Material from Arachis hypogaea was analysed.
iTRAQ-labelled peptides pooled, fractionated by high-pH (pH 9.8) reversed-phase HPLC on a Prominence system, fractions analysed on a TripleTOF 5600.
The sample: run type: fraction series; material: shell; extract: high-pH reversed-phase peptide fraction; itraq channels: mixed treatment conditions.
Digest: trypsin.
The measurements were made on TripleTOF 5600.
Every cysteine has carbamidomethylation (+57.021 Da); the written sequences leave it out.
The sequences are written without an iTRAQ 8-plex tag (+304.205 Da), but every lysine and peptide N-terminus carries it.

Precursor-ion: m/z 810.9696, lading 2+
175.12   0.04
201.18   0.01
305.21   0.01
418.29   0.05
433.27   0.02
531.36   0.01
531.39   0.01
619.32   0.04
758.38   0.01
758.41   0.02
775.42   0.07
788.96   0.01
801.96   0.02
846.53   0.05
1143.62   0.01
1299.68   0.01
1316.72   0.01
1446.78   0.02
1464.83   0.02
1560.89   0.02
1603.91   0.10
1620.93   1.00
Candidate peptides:
- LITVDRPFAER [high]
Formula: C66[13C]7H121N20[15N]O20
Monoisotopic mass: 1619.9302 Da
Precursor mass error: -3.4 ppm
Cleavages seen: 5 of 10
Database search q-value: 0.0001
Measured neutral mass: 1619.925 Da
Order not fixed by the main ion series: T3-D5, P7-E10
Ions assigned: y1 (175.12); whole tag (305.21); b1 (418.29); b2 (531.39); y5 (619.32); y6-17 (758.41); y6 (775.42); p-18^2 (801.96); b5 (846.53)